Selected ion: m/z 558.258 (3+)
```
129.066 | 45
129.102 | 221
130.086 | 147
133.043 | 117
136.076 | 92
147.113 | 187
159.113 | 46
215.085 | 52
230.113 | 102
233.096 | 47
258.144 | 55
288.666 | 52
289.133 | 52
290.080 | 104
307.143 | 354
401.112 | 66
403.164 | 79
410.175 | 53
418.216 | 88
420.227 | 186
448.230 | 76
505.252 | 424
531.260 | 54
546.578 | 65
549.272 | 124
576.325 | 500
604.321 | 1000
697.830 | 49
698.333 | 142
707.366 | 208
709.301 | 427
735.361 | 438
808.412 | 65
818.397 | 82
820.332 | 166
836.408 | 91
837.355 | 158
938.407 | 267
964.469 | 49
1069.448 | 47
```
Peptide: RQYGVMTQC[Carbamidomethyl]ELC[Carbamidomethyl]K [very strong]
Intensity explained: 91%
Cleavages seen: 10 of 12
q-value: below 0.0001
Protein: [histone H3]-trimethyl-L-lysine(4) demethylase (LOC113495873, A0A7E5VQQ5)
Residues: 1138-1150
Organism: Trichoplusia ni
Interpreted peaks: 129.102 y1-H2O, 130.086 y1-NH3, 133.043 immonium C(cam), 136.076 immonium Y, 147.113 y1, 215.085 MT-H2O internal, 230.113 TQ internal, 233.096 MT internal, 289.133 y2-H2O, 290.080 C[Carbamidomethyl]E internal, 307.143 y2, 403.164 C[Carbamidomethyl]EL internal, 410.175 y6-H2O++, 420.227 y3, 448.230 b3, 505.252 b4, 531.260 y4-H2O, 549.272 y4, 576.325 a5, 604.321 b5, 707.366 a6, 709.301 y5, 735.361 b6, 808.412 a7, 818.397 b7-H2O, 820.332 y6-NH3, 836.408 b7, 837.355 y6, 938.407 y7, 964.469 b8, 1069.448 y8

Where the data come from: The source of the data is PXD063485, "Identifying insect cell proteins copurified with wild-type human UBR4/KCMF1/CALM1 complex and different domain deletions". Organism(s): Trichoplusia ni. The sample: strain: High Five cells; material: purified recombinant human UBR4/KCMF1/CALM1 complex with copurified insect proteins; extract: HisTrap affinity and size-exclusion purification. The peptides come from proteins digested with trypsin. Acquired on Orbitrap Exploris 480 with HCD.